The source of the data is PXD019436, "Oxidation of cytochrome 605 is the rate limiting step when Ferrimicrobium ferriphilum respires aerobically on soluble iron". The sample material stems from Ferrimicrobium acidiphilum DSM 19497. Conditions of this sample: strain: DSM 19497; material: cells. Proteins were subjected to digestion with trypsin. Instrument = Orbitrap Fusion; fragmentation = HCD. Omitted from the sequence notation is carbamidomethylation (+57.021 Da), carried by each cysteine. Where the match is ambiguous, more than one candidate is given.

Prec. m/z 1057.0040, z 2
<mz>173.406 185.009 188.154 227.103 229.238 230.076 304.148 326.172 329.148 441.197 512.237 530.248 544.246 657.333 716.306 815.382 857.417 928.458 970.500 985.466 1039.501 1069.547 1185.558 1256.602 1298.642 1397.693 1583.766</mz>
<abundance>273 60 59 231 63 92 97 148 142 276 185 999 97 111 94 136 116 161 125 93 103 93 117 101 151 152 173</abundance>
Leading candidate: NDVPLSDMIAELVGEPEVDA
Confidence: 90%
Modified residues: none; Molecular formula: C90H145N21O35S; Explained intensity: 78%; Cleavages seen: 8 of 19; From protein: Glutathione-independent formaldehyde dehydrogenase (fdhA, A0A0D8FW21); Residues: 248-267; Measured neutral mass: 2111.993 Da
Assignments: 227.10 = internal EP; 230.08 = b2+; 304.15 = y3+; 326.17 = internal PEV; 329.15 = b3+; 441.20 = internal PEVD; 512.24 = y5-H2O+; 530.25 = y5+; 544.25 = internal PLSDM; 716.31 = y7+; 815.38 = y8+; 928.46 = y9+; 985.47 = b9+; 1039.50 = y10-H2O+; 1185.56 = b11+; 1298.64 = b12+; 1397.69 = b13+; 1583.77 = b15+